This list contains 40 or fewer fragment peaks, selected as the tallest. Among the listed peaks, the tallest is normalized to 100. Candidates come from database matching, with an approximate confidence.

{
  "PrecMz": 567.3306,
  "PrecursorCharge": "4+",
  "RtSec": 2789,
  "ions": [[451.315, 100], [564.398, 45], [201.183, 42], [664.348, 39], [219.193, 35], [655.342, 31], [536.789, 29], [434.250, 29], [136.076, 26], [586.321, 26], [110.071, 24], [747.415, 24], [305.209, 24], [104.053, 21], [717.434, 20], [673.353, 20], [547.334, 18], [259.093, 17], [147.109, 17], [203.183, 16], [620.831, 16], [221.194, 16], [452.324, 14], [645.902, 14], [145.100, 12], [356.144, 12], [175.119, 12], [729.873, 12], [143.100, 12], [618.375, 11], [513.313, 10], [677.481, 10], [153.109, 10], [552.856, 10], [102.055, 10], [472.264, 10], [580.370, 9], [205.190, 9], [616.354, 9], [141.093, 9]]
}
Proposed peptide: K[iTRAQ8plex]FHPEEVSSMILLK[iTRAQ8plex], 0.65; or [iTRAQ8plex]-KFHPEEVSSMILLK[iTRAQ8plex], 0.30
Fragment ions under the best match: imm. E (102.055), imm. M (104.053), imm. H (110.071), int(EE) (259.093), cleaved tag (305.209), int(PEE) (356.144), y1 (451.315), b5²⁺ (472.264), b6²⁺ (536.789), y2 (564.398), b2 (580.370), b7²⁺ (586.321), b8-H2O²⁺ (620.831), b9-H2O²⁺ (664.348), b9²⁺ (673.353), y3 (677.481), b3 (717.434), b10-H2O²⁺ (729.873)

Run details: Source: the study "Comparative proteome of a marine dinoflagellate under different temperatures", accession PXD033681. Source organism: Prorocentrum donghaiense. Recorded for this sample: material: cells; medium: K medium in filtered seawater (30 psu); itraq mix: 19, 22, 25 and 28 °C, two biological replicates each. The proteins had been digested by trypsin. The instrument in this experiment was Q Exactive; ions were fragmented by HCD.